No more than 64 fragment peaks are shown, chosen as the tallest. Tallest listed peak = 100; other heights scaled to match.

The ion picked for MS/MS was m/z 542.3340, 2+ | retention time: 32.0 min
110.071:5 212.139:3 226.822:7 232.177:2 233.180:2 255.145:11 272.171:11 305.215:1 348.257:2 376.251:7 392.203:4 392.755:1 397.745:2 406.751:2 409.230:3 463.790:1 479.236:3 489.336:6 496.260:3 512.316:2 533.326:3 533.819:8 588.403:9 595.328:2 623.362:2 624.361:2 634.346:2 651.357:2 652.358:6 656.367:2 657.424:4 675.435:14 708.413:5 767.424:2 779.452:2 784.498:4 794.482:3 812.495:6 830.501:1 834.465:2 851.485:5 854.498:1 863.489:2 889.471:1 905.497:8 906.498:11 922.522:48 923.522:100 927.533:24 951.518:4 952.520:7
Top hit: [+304.2071]-ALVSHPR
Chance of being right: 99%
Formula: C42[13C]7H83N13[15N]2O12 | Cleavages seen: 5 of 6 | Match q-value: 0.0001 | Observed mass: 1082.653 Da | Order not shown by the fragments: P6-R7
Interpreted peaks: H immonium = 110.071 | y2-NH3 = 255.145 | y2 = 272.171 | intact tag = 305.215 | a1 = 348.257 | b1 = 376.251 | y3-NH3 = 392.203 | b5-H2O^2 = 397.745 | b5^2 = 406.751 | y3 = 409.230 | y4-NH3 = 479.236 | b2 = 489.336 | y4 = 496.260 | precursor-H2O^2 = 533.326 | precursor-NH3^2 = 533.819 | b3 = 588.403 | y5 = 595.328 | b4-H2O = 657.424 | b4 = 675.435 | y6 = 708.413 | a5 = 784.498 | b5-H2O = 794.482 | b5 = 812.495

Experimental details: The protease here was trypsin. The measurements were made on Orbitrap Fusion Lumos.